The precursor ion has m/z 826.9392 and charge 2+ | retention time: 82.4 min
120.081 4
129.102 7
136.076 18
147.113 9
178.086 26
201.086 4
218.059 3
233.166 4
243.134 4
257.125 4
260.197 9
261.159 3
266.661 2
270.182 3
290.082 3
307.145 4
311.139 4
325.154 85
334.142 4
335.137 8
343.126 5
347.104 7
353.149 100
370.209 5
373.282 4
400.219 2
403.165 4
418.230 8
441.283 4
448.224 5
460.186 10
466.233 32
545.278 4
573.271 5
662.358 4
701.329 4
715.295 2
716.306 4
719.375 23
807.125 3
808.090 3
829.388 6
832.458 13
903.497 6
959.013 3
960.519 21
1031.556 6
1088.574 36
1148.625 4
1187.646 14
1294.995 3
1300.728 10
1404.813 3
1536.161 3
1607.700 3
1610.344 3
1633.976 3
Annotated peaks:
147.113  y1
260.197  y2
373.282  y3
662.358  y5
719.375  y6
832.458  y7
903.497  y8
960.519  y9
1031.556  y10
1088.574  y11
1187.646  y12
1300.728  y13
353.149  b2
466.233  b3
129.102  y1-H2O
335.137  b2-H2O
448.224  b3-H2O
178.086  a1
325.154  a2
218.059  int GC[+57.0215]
233.166  int FL-CO
243.134  int EL
257.125  int GAGA
261.159  int FL
270.182  int LVG
290.082  int C[+57.0215]E
347.104  int GC[+57.0215]E
403.165  int C[+57.0215]EL
460.186  int IGC[+57.0215]E
120.081  Imm-F
136.076  Imm-Y
Putative peptide: [+42.0106]-YFLVGAGAIGC[+57.0215]ELLK 99%
Mods: acetylation on the N-terminus and carbamidomethylation on C11
Formula: C77H121N17O21S
Protein match: Ubiquitin-like modifier-activating enzyme 1 (UBA1, P22314)
Position in protein: 471-485
Taxon: Homo sapiens
Neutral mass: 1651.864 Da
Order taken from the database: Y1-F2, C11-E12

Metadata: Origin (species): Homo sapiens. Sample details: clinical group: histologically normal; time: adult; material: testis; extract: SDS-PAGE gel protein fractionation; method: gel fractionation, LTQ Orbitrap Elite; fraction: 07. Proteolysis was carried out with trypsin. Fragmentation technique: HCD.